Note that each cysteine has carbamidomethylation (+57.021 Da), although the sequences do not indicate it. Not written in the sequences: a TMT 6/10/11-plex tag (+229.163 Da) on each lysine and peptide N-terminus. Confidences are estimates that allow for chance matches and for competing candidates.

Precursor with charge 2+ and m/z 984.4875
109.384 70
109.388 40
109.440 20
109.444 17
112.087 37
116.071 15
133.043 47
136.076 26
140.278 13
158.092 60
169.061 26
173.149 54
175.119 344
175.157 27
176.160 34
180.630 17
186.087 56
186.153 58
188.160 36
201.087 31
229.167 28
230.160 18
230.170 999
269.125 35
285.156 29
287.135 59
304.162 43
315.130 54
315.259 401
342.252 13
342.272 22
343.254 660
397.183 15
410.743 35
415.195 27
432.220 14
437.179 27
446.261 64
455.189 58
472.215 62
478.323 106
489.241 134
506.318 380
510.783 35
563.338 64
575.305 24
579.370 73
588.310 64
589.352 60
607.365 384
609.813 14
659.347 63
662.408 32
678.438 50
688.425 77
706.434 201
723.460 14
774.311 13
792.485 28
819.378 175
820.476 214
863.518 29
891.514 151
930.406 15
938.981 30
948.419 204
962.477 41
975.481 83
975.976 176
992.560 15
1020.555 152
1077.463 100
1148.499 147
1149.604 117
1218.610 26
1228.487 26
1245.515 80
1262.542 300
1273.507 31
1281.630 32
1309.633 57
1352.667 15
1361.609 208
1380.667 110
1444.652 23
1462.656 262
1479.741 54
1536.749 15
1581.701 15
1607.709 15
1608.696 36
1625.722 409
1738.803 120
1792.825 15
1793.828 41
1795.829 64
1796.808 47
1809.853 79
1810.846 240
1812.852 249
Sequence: LYTVNAEECAVGQER, probability 0.99
Share of listed intensity explained: 80%; Bonds covered: 14 of 14; Protein: Enoyl-CoA delta isomerase 2 (Eci3, A0A0G2K277); Residues: 321-335
Annotated peaks: {"y1+": 175.119, "y2+": 304.162, "y3+": 432.220, "y4+": 489.241, "y5+": 588.310, "y6+": 659.347, "y7+": 819.378, "y8+": 948.419, "y9+": 1077.463, "y10+": 1148.499, "y11+": 1262.542, "y12+": 1361.609, "y13+": 1462.656, "y14+": 1625.722, "b1+": 343.254, "b2+": 506.318, "b3+": 607.365, "b4+": 706.434, "b5+": 820.476, "b6+": 891.514, "b7+": 1020.555, "b8+": 1149.604, "b9+": 1309.633, "b10+": 1380.667, "b11+": 1479.741, "b12+": 1536.749, "y1-NH3+": 158.092, "y2-NH3+": 287.135, "y3-NH3+": 415.195, "y4-NH3+": 472.215, "y8-H2O+": 930.406, "y11-NH3+": 1245.515, "y13-H2O+": 1444.652, "y14-H2O+": 1607.709, "y14-NH3+": 1608.696, "b3-H2O+": 589.352, "b4-H2O+": 688.425, "a1+": 315.259, "a2+": 478.323, "a3+": 579.370, "a4+": 678.438, "a5+": 792.485, "a6+": 863.518, "a7+": 992.560, "a9+": 1281.630, "a10+": 1352.667, "prec-H2O++": 975.481, "prec-NH3++": 975.976, "internal NA": 186.087, "internal AE": 201.087, "internal VNA": 285.156, "internal NAE": 315.130, "imm R-NH3": 112.087, "imm C(cam)": 133.043, "imm Y": 136.076, "cleaved tag": 230.170}

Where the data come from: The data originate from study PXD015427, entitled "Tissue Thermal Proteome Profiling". The sample was sourced from Rattus norvegicus. The protease used was trypsin. Precursors were fragmented using HCD; instrument: Q Exactive.